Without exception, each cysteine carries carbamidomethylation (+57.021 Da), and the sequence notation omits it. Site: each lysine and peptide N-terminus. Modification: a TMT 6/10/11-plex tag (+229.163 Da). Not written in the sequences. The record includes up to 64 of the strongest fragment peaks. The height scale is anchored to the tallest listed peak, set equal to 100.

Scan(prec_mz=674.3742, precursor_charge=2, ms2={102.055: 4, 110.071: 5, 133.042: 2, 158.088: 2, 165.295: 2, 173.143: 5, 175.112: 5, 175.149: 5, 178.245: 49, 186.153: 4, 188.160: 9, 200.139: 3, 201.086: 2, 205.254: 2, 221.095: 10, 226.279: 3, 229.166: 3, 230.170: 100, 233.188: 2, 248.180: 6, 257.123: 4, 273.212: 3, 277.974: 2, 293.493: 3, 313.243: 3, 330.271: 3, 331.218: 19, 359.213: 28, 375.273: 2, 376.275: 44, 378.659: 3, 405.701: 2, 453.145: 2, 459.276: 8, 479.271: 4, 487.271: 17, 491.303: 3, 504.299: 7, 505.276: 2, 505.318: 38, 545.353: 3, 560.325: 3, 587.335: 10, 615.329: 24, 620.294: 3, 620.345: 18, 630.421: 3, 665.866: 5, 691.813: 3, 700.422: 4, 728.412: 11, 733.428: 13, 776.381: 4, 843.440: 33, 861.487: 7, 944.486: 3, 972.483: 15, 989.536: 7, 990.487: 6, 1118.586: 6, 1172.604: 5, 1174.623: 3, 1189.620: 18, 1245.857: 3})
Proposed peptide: EQQIDEK, 45%; or EQQLDEK, 45%
I/L variants: identical fragment masses.
Observed mass: 1346.734 Da
Ions assigned (best match): 102.06 = E immonium; 230.17 = cleaved tag; 257.12 = int(QQ); 331.22 = a1; 359.21 = b1; 376.28 = y1; 459.28 = a2; 487.27 = b2; 505.32 = y2; 587.34 = a3; 615.33 = b3; 620.35 = y3; 665.87 = parent-NH3++; 700.42 = a4; 728.41 = b4; 733.43 = y4; 843.44 = b5; 861.49 = y5; 944.49 = a6; 972.48 = b6; 989.54 = y6

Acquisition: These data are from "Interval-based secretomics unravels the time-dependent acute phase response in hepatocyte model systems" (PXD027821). Species sampled: Homo sapiens. Conditions of this sample: material: secretome (cell culture supernatant). Enzymatic digestion was performed using trypsin. The instrument was Q Exactive.